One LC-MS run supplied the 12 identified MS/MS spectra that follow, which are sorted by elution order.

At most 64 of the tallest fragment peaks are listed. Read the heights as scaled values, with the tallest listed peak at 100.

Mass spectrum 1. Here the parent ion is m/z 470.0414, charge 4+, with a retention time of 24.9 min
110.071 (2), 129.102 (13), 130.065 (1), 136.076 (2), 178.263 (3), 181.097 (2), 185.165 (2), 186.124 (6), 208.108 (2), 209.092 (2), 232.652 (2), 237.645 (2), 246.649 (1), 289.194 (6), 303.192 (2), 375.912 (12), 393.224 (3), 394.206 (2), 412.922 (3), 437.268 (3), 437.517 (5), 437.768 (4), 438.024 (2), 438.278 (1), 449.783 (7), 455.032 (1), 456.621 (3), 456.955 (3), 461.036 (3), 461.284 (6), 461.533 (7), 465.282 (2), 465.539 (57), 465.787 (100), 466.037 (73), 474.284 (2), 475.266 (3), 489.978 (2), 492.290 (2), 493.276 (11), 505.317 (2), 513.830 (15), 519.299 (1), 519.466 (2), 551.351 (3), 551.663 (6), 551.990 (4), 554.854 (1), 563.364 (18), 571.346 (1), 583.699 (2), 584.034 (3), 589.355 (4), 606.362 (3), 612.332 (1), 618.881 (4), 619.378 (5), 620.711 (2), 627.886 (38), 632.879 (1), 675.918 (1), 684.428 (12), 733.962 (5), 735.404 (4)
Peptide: QPGKVIEVKAKRRTGPL [high]
Chemical formula: C83H149N27O22
Cleavages seen: 8 of 16
From protein: Ester hydrolase C11orf54 (C11orf54, Q9H0W9)
Taxon: Homo sapiens
Assigned peaks: 449.78 (y8²⁺), 513.83 (y9²⁺), 563.36 (y10²⁺), 375.91 (y10³⁺), 627.89 (y11²⁺), 684.43 (y12²⁺), 456.62 (y12³⁺), 733.96 (y13²⁺), 551.35 (y15³⁺), 583.70 (y16³⁺), 438.02 (y16⁴⁺), 505.32 (y9-NH3²⁺), 554.85 (y10-NH3²⁺), 618.88 (y11-H2O²⁺), 619.38 (y11-NH3²⁺), 675.92 (y12-NH3²⁺), 208.11 (b2-H2O), 209.09 (b2-NH3), 393.22 (b4-H2O), 394.21 (b4-NH3), 492.29 (b5-H2O), 493.28 (b5-NH3), 246.65 (b5-H2O²⁺), 606.36 (b6-NH3), 303.19 (b6-H2O²⁺), 735.40 (b7-NH3), 465.54 (parent-H2O⁴⁺), 465.79 (parent-NH3⁴⁺), 186.12 (internal-GK), 438.28 (y16⁴⁺ isotope), 456.96 (y12³⁺ isotope), 466.04 (parent-NH3⁴⁺ isotope), 584.03 (y16³⁺ isotope)

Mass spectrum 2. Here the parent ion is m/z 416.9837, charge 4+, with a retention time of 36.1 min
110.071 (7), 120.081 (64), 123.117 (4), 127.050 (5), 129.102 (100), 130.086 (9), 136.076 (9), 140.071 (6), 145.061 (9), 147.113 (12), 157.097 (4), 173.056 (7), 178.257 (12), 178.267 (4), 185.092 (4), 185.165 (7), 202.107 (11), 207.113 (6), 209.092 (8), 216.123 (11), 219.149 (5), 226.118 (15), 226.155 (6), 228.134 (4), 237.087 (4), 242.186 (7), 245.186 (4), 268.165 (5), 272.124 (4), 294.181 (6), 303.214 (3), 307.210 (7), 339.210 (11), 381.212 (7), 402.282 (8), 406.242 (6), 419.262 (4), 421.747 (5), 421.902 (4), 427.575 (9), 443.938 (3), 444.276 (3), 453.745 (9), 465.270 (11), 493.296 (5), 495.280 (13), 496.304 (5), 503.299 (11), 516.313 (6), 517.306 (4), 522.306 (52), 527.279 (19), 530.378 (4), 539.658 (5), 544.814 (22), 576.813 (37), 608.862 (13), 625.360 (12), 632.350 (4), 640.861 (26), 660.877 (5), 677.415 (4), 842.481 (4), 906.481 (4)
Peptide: DGVIKVFNDM[Oxidation]KVRK [high]
Chemical formula: C73H125N21O21S
Cleavages seen: 12 of 13
From protein: Cofilin-1 (CFL1, P23528)
Taxon: Homo sapiens
Assigned peaks: 147.11 (y1), 303.21 (y2), 402.28 (y3), 530.38 (y4), 677.42 (y5), 339.21 (y5²⁺), 906.48 (y7), 453.75 (y7²⁺), 527.28 (y8²⁺), 576.81 (y9²⁺), 640.86 (y10²⁺), 427.58 (y10³⁺), 465.27 (y11³⁺), 517.31 (y13³⁺), 173.06 (b2), 272.12 (b3), 129.10 (y1-H2O), 130.09 (y1-NH3), 307.21 (y5-CH4SO²⁺), 842.48 (y7-CH4SO), 421.75 (y7-CH4SO²⁺), 495.28 (y8-CH4SO²⁺), 544.81 (y9-CH4SO²⁺), 608.86 (y10-CH4SO²⁺), 632.35 (y10-NH3²⁺), 145.06 (a2), 120.08 (Imm-F)

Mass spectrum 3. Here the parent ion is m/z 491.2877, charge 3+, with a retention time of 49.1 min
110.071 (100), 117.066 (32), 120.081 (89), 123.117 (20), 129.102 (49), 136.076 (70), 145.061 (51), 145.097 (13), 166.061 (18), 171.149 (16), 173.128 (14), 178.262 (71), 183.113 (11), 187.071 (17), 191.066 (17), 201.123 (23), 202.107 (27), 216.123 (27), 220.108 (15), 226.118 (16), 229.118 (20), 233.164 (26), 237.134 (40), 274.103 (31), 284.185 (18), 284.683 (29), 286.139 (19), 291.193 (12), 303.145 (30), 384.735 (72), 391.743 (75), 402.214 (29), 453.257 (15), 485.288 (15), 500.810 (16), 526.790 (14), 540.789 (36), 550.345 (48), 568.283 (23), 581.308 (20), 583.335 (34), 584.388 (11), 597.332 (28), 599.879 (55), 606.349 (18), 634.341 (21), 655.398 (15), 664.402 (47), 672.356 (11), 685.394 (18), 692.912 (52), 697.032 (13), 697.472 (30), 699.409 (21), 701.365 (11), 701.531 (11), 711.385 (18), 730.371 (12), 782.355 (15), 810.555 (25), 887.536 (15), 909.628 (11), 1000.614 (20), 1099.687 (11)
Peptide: SGEVVLSRKVLLDG [high]
Chemical formula: C64H114N18O21
Cleavages seen: 8 of 13
From protein: Complement C3 (C3, P01024)
Taxon: Homo sapiens
Assigned peaks: 191.07 (y2), 887.54 (y8), 1000.61 (y9), 500.81 (y9²⁺), 1099.69 (y10), 550.35 (y10²⁺), 599.88 (y11²⁺), 664.40 (y12²⁺), 692.91 (y13²⁺), 145.06 (b2), 274.10 (b3), 672.36 (b7), 286.14 (y3-H2O), 391.74 (y7-H2O²⁺), 655.40 (y12-H2O²⁺), 117.07 (a2), 485.29 (parent-H2O³⁺)

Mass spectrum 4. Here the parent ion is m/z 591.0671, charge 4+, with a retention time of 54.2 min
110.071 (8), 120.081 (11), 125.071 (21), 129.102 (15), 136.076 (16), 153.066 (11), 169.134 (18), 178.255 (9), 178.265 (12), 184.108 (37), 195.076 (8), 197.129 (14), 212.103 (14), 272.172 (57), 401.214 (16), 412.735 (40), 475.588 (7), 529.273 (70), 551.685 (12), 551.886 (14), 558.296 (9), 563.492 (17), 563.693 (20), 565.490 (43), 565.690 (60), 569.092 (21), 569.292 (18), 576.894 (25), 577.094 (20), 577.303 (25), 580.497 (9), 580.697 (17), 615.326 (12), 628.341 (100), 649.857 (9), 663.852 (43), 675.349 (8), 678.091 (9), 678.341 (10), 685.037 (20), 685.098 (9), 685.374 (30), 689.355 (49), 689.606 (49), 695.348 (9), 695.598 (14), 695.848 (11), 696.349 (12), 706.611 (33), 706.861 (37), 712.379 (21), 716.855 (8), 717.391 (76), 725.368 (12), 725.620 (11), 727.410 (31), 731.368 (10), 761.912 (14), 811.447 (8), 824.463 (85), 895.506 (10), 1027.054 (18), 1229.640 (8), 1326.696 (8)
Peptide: NPPPTIRWFKNDAPVVQEPR [fairly high]
Chemical formula: C108H165N31O29
Cleavages seen: 9 of 19
From protein: Inactive tyrosine-protein kinase transmembrane receptor ROR1 (ROR1, Q01973)
Taxon: Homo sapiens
Assigned peaks: 272.17 (y2), 401.21 (y3), 529.27 (y4), 628.34 (y5), 727.41 (y6), 824.46 (y7), 412.74 (y7²⁺), 895.51 (y8), 1027.05 (y17²⁺), 685.04 (y17³⁺), 717.39 (y18³⁺), 212.10 (b2), 195.08 (b2-NH3), 725.37 (b12-NH3²⁺), 184.11 (a2), 169.13 (internal-PV-CO), 197.13 (internal-PV), 120.08 (Imm-F), 685.37 (y17³⁺ isotope)

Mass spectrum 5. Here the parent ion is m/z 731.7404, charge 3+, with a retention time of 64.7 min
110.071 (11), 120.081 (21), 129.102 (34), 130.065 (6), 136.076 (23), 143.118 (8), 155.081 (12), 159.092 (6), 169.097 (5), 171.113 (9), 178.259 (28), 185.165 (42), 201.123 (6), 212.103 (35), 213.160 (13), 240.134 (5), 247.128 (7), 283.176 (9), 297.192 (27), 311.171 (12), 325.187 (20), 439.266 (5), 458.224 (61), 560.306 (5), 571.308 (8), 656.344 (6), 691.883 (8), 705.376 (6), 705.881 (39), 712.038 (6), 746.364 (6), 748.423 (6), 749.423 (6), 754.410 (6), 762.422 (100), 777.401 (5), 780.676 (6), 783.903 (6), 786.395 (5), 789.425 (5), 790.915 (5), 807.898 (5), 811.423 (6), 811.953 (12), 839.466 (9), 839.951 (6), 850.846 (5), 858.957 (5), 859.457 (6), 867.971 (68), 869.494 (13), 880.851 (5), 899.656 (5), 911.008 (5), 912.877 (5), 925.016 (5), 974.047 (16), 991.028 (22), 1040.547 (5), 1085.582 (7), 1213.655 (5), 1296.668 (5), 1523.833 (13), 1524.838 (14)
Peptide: IVPGGVKTIEANGRMVIPGGID [fairly high]
Chemical formula: C96H165N27O29S
Cleavages seen: 5 of 21
From protein: Dihydropyrimidinase-related protein 1 (CRMP1, Q14194)
Taxon: Homo sapiens
Assigned peaks: 247.13 (y2), 458.22 (y5), 571.31 (y6), 991.03 (y20²⁺), 213.16 (b2), 1523.83 (b15), 762.42 (b15²⁺), 811.95 (b16²⁺), 974.05 (b20²⁺), 185.17 (a2), 212.10 (internal-PGG), 311.17 (internal-VPGG), 325.19 (internal-IPGG), 439.27 (internal-PGGVK), 1524.84 (b15 isotope)

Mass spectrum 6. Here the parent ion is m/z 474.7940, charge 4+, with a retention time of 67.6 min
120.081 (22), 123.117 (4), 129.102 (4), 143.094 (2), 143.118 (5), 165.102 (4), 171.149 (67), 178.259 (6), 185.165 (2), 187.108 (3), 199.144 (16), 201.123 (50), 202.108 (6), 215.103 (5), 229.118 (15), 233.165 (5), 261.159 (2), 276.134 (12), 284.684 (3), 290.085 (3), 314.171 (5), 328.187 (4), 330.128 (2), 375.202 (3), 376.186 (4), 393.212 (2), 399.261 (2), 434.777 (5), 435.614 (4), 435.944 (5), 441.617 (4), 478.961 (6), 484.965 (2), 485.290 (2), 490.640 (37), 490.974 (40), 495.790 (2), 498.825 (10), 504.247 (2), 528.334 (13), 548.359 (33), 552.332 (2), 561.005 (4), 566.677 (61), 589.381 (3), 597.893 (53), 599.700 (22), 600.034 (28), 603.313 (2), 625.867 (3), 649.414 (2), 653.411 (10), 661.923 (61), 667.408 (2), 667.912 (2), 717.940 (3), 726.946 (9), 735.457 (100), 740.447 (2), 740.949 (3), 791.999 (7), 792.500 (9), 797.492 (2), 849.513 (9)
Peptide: VVDIFQVVKALRKARPG [high]
Chemical formula: C87H150N26O21
Cleavages seen: 11 of 16
From protein: Receptor-type tyrosine-protein phosphatase C (PTPRC, P08575)
Taxon: Homo sapiens
Assigned peaks: 165.10 (y3²⁺), 399.26 (y7²⁺), 434.78 (y8²⁺), 498.83 (y9²⁺), 548.36 (y10²⁺), 597.89 (y11²⁺), 661.92 (y12²⁺), 441.62 (y12³⁺), 735.46 (y13²⁺), 490.64 (y13³⁺), 792.00 (y14²⁺), 849.51 (y15²⁺), 566.68 (y15³⁺), 599.70 (y16³⁺), 199.14 (b2), 314.17 (b3), 589.38 (y11-NH3²⁺), 653.41 (y12-NH3²⁺), 726.95 (y13-NH3²⁺), 171.15 (a2), 187.11 (internal-VD-CO), 201.12 (internal-DI-CO), 215.10 (internal-VD), 229.12 (internal-DI), 233.17 (internal-IF-CO), 261.16 (internal-IF), 276.13 (internal-FQ), 328.19 (internal-VDI), 375.20 (internal-FQV), 376.19 (internal-DIF), 504.25 (internal-DIFQ), 120.08 (Imm-F), 490.97 (y13³⁺ isotope), 600.03 (y16³⁺ isotope), 792.50 (y14²⁺ isotope)

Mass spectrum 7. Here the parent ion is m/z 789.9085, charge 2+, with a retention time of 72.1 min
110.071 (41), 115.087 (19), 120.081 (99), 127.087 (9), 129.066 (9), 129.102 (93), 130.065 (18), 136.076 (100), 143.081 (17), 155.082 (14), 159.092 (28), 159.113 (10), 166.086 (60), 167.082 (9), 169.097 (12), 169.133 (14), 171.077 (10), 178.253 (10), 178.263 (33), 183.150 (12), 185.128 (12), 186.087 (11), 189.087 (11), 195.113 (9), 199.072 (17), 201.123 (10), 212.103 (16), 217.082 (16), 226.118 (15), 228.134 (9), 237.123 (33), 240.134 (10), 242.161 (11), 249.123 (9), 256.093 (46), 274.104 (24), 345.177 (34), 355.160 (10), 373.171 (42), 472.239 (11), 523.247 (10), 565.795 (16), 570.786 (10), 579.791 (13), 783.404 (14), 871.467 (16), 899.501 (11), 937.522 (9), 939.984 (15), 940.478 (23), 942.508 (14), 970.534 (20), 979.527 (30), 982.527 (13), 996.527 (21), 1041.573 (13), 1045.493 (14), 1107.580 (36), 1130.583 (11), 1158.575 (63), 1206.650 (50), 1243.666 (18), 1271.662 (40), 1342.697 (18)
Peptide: DTGVVQSDRSLIAAF [high]
Chemical formula: C68H111N19O24
Cleavages seen: 10 of 14
From protein: Multiple epidermal growth factor-like domains protein 8 (MEGF8, Q7Z7M0)
Taxon: Homo sapiens
Assigned peaks: 166.09 (y1), 237.12 (y2), 979.53 (y9), 1107.58 (y10), 1206.65 (y11), 217.08 (b2), 274.10 (b3), 373.17 (b4), 472.24 (b5), 1045.49 (b10), 523.25 (b10²⁺), 1158.58 (b11), 579.79 (b11²⁺), 1271.66 (b12), 1342.70 (b13), 199.07 (b2-H2O), 256.09 (b3-H2O), 355.16 (b4-H2O), 570.79 (b11-H2O²⁺), 189.09 (a2), 345.18 (a4), 1130.58 (a11), 1243.67 (a12), 115.09 (internal-AA-CO), 143.08 (internal-AA), 185.13 (internal-IA), 201.12 (internal-SL), 228.13 (internal-VQ), 120.08 (Imm-F)

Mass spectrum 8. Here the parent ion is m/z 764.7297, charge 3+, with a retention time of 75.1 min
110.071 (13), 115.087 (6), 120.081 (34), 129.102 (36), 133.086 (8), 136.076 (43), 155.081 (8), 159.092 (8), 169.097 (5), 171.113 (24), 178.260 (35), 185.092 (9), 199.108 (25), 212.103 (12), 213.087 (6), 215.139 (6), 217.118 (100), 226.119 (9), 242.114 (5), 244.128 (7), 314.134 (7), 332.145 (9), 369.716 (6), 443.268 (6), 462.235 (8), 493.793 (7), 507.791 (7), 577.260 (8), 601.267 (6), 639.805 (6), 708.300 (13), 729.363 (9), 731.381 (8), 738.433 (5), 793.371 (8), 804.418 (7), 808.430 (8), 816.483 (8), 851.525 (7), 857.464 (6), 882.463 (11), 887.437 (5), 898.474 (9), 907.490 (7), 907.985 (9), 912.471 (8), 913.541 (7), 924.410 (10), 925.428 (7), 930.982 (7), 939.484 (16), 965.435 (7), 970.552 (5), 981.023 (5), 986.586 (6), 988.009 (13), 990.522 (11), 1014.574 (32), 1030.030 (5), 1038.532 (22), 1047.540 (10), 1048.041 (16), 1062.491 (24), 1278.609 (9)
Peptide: TPNGVLRIYPGSLMDKAFDPT [high]
Chemical formula: C103H162N26O31S
Cleavages seen: 10 of 20
From protein: VWFA and cache domain-containing protein 1 (CACHD1, Q5VU97)
Taxon: Homo sapiens
Assigned peaks: 217.12 (y2), 332.15 (y3), 793.37 (y7), 924.41 (y8), 1278.61 (y12), 639.81 (y12²⁺), 912.47 (y16²⁺), 990.52 (y18²⁺), 1047.54 (y19²⁺), 199.11 (b2), 738.43 (b7), 369.72 (b7²⁺), 1014.57 (b9), 507.79 (b9²⁺), 907.49 (b17²⁺), 981.02 (b18²⁺), 1038.53 (b19²⁺), 314.13 (y3-H2O), 898.47 (b17-H2O²⁺), 1030.03 (b19-NH3²⁺), 171.11 (a2), 155.08 (internal-PG), 185.09 (internal-DP-CO), 212.10 (internal-PN), 213.09 (internal-DP), 242.11 (internal-PGS), 244.13 (internal-DK), 462.24 (internal-DKAF), 601.27 (internal-PGSLMD), 120.08 (Imm-F), 136.08 (Imm-Y), 907.99 (b17²⁺ isotope), 1048.04 (y19²⁺ isotope)

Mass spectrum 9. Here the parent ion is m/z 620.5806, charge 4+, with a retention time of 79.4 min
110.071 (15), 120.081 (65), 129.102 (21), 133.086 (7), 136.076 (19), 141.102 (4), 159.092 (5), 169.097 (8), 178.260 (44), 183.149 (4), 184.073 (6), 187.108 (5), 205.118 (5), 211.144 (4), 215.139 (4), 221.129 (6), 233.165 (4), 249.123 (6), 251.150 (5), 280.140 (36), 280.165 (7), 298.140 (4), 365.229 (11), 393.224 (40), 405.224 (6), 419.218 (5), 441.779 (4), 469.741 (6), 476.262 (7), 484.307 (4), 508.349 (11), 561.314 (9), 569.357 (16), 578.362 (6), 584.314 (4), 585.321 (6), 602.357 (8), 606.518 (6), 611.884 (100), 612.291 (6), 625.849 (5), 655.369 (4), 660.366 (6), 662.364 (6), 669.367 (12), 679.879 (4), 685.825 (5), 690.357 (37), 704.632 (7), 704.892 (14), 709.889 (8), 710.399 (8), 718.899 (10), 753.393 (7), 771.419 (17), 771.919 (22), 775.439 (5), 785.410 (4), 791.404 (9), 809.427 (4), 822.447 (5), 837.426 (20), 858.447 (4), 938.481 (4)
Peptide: AAHLPAEFTPAVHASLDKFLASVS [fairly high]
Chemical formula: C114H175N29O33
Cleavages seen: 7 of 23
From protein: Hemoglobin subunit alpha (HBA1, P69905)
Taxon: Homo sapiens
Assigned peaks: 205.12 (y2), 771.42 (y15²⁺), 280.14 (b3), 393.22 (b4), 561.31 (b6), 690.36 (b7), 837.43 (b8), 419.22 (b8²⁺), 938.48 (b9), 469.74 (b9²⁺), 187.11 (y2-H2O), 365.23 (a4), 662.36 (a7), 809.43 (a8), 298.14 (internal-PAE), 405.22 (internal-PAVH), 476.26 (internal-PAVHA), 110.07 (Imm-H), 120.08 (Imm-F), 771.92 (y15²⁺ isotope)

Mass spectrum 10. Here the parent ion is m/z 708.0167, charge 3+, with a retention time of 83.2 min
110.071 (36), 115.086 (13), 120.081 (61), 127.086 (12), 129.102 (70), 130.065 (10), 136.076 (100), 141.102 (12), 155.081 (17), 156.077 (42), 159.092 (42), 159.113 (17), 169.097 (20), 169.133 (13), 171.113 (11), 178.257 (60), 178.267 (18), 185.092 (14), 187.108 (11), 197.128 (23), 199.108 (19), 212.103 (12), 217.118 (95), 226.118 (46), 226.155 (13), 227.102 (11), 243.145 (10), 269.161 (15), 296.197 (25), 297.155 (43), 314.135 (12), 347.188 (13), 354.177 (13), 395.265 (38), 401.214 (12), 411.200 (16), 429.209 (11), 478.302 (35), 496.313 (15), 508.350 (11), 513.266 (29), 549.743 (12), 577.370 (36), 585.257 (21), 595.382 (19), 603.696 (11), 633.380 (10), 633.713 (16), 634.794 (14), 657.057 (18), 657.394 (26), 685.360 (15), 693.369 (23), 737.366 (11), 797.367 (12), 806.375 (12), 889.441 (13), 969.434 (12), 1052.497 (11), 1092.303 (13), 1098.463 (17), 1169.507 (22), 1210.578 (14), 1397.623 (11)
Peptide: SPGATGSFTYEAVELVPAGAPT [fairly high]
Chemical formula: C95H144N22O33
Cleavages seen: 8 of 21
From protein: Phosphatidylinositol-3,5-bisphosphate 3-phosphatase MTMR14 (MTMR14, Q8NCE2)
Taxon: Homo sapiens
Assigned peaks: 217.12 (y2), 513.27 (y6), 185.09 (b2), 806.38 (b9), 969.43 (b10), 1098.46 (b11), 1169.51 (b12), 1397.62 (b14), 199.11 (y2-H2O), 226.12 (internal-PGA), 297.16 (internal-PAGA), 120.08 (Imm-F), 136.08 (Imm-Y)

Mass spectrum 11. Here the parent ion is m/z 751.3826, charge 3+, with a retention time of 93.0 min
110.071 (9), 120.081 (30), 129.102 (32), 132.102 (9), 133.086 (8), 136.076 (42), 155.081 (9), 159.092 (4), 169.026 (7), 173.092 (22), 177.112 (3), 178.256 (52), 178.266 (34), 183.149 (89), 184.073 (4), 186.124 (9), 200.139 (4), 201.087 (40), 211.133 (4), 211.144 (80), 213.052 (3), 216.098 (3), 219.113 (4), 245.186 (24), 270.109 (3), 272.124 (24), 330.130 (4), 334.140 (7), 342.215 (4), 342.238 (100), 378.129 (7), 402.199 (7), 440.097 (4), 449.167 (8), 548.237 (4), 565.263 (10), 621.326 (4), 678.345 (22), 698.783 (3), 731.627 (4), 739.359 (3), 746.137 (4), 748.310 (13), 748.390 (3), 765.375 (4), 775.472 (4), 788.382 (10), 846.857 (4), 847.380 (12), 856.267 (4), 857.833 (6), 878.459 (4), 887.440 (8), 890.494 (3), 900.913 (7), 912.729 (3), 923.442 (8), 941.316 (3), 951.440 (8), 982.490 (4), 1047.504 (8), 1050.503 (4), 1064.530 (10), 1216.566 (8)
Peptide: AEAFDDVVGETVGKTDYIPLL [fairly high]
Chemical formula: C102H158N22O35
Cleavages seen: 7 of 20
From protein: Microtubule-associated protein 4 (MAP4, P27816)
Taxon: Homo sapiens
Assigned peaks: 132.10 (y1), 245.19 (y2), 342.24 (y3), 201.09 (b2), 272.12 (b3), 748.31 (b7), 847.38 (b8), 982.49 (y18-NH3²⁺), 173.09 (a2), 330.13 (internal-DDV), 334.14 (internal-AFD), 378.13 (internal-FDD), 402.20 (internal-GKTD), 449.17 (internal-AFDD), 120.08 (Imm-F), 136.08 (Imm-Y)

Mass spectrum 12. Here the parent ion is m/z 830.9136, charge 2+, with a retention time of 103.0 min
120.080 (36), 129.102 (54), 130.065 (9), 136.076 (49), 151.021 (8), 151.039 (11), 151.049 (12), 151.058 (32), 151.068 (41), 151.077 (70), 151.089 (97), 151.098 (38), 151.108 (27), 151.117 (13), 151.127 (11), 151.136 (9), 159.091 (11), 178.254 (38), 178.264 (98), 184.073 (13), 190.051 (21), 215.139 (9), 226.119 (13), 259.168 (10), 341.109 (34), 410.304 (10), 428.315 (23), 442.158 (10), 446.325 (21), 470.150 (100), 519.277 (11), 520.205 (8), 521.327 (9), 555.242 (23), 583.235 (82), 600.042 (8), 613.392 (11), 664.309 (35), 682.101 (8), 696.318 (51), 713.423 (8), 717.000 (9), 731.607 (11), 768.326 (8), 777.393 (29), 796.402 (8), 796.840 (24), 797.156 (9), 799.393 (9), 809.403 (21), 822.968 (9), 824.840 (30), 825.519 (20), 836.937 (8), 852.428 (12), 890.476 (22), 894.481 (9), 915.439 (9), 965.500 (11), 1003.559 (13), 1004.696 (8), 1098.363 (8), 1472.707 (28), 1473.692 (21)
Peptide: [Gln->pyro-Glu]-QDNEILIFWSKDIG [high]
Chemical formula: C77H113N17O24
Cleavages seen: 7 of 13
From protein: C-reactive protein (CRP, P02741)
Taxon: Homo sapiens
Assigned peaks: 519.28 (y5), 852.43 (y7), 965.50 (y8), 341.11 (b3), 470.15 (b4), 583.24 (b5), 696.32 (b6), 809.40 (b7), 1472.71 (b12), 442.16 (a4), 555.24 (a5), 120.08 (Imm-F), 159.09 (Imm-W)

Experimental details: organism=Homo sapiens. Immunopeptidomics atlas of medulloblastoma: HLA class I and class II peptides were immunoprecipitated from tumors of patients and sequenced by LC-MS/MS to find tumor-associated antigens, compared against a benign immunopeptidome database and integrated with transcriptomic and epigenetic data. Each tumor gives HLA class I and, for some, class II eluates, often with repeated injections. Tissue lysed in CHAPS buffer; HLA-I (W6/32) and HLA-II (Tü39/L243) immunoaffinity purification, TFA elution, ultrafiltration; some ZipTip C18 desalted, others direct injection; label-free DDA on Orbitrap Fusion Lumos. Experimental condition: material: brain tumor tissue; clinical group: medulloblastoma; extract: HLA class II immunoprecipitation (Tü39 and L243). Digestion protocol: none (no protease). Data were collected with HCD fragmentation on Orbitrap Fusion Lumos.